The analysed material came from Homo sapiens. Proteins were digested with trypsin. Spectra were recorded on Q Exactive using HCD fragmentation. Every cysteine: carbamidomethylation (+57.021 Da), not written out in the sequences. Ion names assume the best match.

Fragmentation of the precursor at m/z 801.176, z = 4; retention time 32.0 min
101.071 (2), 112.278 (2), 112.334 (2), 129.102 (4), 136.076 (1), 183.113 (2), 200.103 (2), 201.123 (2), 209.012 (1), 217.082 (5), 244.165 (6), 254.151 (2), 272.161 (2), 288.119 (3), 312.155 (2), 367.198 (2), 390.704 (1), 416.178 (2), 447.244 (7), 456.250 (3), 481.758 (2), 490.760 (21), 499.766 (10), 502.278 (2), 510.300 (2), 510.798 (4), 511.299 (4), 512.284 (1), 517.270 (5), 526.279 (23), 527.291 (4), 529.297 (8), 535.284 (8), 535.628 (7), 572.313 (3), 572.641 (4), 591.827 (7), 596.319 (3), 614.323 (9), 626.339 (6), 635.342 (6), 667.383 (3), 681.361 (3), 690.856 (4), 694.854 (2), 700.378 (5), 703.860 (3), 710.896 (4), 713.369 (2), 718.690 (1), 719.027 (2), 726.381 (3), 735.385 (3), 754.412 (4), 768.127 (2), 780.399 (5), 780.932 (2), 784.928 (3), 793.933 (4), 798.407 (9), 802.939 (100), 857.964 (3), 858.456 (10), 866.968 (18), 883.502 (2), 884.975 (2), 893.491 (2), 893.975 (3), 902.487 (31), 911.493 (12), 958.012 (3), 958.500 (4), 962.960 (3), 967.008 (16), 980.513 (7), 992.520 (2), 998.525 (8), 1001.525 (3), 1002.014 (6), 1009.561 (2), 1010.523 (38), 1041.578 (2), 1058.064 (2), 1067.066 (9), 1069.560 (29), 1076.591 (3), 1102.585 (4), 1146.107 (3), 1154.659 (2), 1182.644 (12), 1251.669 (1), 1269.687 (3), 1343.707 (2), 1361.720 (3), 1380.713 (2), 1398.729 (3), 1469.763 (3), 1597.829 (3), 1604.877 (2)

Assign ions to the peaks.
{"y16(2+)": 802.94, "y20(2+)": 1010.52, "y18(2+)": 902.49, "b10": 1069.56, "b10-H2O(2+)": 526.28, "b9-H2O(2+)": 490.76, "y17(2+)": 866.97, "y19(2+)": 967.01, "b11": 1182.64, "b8": 911.49, "y17-NH3(2+)": 858.46, "b9(2+)": 499.77, "y21(2+)": 1067.07, "b7": 798.41, "b5": 614.32, "y5": 529.30, "b9": 998.53, "b10(2+)": 535.28, "y16(3+)": 535.63, "b8-H2O(2+)": 447.24, "b9-H2O": 980.51, "b11(2+)": 591.83, "y2": 244.17, "b12-H2O(2+)": 626.34, "b12(2+)": 635.34, "y20-NH3(2+)": 1002.01, "b7-H2O": 780.40, "int. ES": 217.08, "y15(2+)": 754.41, "y16-H2O(2+)": 793.93, "y1-H2O": 129.10, "b4": 527.29, "y14(2+)": 710.90, "b13-H2O(2+)": 690.86, "y19-NH3(2+)": 958.50, "y22(2+)": 1102.59, "b14": 1469.76, "y17-H2O(2+)": 857.96, "b8(2+)": 456.25, "int. SEA": 288.12, "y18-NH3(2+)": 893.98, "y20-H2O(2+)": 1001.53, "b14-H2O(2+)": 726.38, "y23(2+)": 1146.11, "y13(2+)": 667.38, "b12": 1269.69, "b13": 1398.73, "b5-H2O": 596.32, "y19-H2O(2+)": 958.01, "b14(2+)": 735.39, "int. SL-H2O": 183.11, "y16": 1604.88, "int. AQ": 200.10, "int. SEAQ": 416.18, "a8": 883.50, "y21-H2O(2+)": 1058.06, "int. LSA-H2O": 254.15, "b13-H2O": 1380.71, "imm. Q": 101.07, "int. LSA": 272.16, "y10": 1009.56, "int. SL": 201.12, "b7-H2O(2+)": 390.70, "b12-H2O": 1251.67}

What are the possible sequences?
#1 RLQESPSLSALSEAQPSSPARPSAPKPSTPK | confident

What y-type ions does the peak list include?
y2, y5, y10, y13, y14, y15, y16, y17, y18, y19, y20, y21, y22 and y23.